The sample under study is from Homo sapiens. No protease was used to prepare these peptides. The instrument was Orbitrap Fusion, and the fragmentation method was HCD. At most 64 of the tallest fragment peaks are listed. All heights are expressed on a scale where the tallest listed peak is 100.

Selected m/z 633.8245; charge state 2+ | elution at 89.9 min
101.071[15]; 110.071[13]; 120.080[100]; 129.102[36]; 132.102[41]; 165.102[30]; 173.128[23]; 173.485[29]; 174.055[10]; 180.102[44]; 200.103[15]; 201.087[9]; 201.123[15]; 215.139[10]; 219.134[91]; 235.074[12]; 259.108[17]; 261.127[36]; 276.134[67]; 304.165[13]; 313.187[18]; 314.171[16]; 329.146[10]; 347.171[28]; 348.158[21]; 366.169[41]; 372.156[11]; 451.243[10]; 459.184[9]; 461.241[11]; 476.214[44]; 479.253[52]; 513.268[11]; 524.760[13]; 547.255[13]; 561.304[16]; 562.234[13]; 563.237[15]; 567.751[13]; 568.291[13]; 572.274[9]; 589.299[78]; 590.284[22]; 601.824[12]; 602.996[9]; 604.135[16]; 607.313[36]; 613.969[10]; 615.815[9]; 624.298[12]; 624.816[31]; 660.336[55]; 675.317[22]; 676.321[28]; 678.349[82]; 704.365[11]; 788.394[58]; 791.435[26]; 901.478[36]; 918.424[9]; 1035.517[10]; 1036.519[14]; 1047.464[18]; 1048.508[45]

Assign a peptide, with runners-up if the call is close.
FQAEIAQLM[+15.9949]SL
Est. probability: 99%
Lower-ranked matches: none

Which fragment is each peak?
101.071 [imm Q], 120.080 [imm F], 132.102 [y1], 200.103 [QA internal], 201.087 [AE internal], 201.123 [y2-H2O], 219.134 [y2], 235.074 [M[+15.9949]S internal], 259.108 [b2-NH3], 261.127 [LM[+15.9949] internal], 276.134 [b2], 313.187 [IAQ internal], 314.171 [AEI internal], 329.146 [QAE internal], 347.171 [b3], 348.158 [y3-H2O], 366.169 [y3], 459.184 [b4-NH3], 461.241 [y4-H2O], 476.214 [b4], 479.253 [y4], 561.304 [a5], 572.274 [b5-NH3], 589.299 [b5], 590.284 [y5-NH3], 601.824 [parent-CH4SO++], 607.313 [y5], 624.816 [parent-H2O++], 660.336 [b6], 678.349 [y6], 788.394 [b7], 791.435 [y7], 901.478 [b8], 1048.508 [b9]

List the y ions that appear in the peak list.
y1, y2, y3, y4, y5, y6 and y7.

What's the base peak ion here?
The peak at m/z 120.080 is imm F: the immonium ion of phenylalanine.

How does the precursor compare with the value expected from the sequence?
Compared with the calculated m/z (633.8236), the error amounts to +1.5 ppm.